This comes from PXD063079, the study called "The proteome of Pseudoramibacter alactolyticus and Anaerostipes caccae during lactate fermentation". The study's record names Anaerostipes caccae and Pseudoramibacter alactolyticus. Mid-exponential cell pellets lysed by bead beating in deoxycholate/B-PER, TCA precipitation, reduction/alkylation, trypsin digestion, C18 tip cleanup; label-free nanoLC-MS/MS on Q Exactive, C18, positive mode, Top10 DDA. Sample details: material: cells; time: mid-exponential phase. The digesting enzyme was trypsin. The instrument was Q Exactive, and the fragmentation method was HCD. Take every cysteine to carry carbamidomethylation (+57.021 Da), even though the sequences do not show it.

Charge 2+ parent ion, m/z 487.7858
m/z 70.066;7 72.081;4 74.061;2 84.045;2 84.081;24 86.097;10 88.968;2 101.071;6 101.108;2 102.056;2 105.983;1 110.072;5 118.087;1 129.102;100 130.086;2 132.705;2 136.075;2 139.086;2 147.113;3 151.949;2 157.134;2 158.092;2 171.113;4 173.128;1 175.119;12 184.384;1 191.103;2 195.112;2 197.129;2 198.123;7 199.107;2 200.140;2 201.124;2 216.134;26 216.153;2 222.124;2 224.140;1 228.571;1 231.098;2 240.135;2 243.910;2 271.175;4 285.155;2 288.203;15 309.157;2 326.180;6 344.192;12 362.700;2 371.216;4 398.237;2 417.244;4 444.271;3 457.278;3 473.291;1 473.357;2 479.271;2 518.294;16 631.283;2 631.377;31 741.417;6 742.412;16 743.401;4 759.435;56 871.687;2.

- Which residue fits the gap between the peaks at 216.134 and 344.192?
  A difference of 128.058 is observed; it matches glutamine (Q), residue mass 128.059.

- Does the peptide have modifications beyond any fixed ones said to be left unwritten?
  No, nothing to report.

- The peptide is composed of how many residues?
  8 residues long.

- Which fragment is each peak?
  175.119  y1+
288.203  y2+
417.244  y3+
518.294  y4+
631.377  y5+
759.435  y6+
444.271  y7++
216.134  b2+
344.192  b3+
457.278  b4+
158.092  y1-NH3+
271.175  y2-NH3+
741.417  y6-H2O+
742.412  y6-NH3+
371.216  y6-H2O++
198.123  b2-H2O+
199.107  b2-NH3+
326.180  b3-H2O+
479.271  precursor-NH3++
231.098  internal TE
74.061  Imm-T
84.045  Imm-E-H2O
84.081  Imm-K-NH3
86.097  Imm-L/I
101.071  Imm-Q
101.108  Imm-K
102.056  Imm-E

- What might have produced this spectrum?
  SKQLTELR, 0.99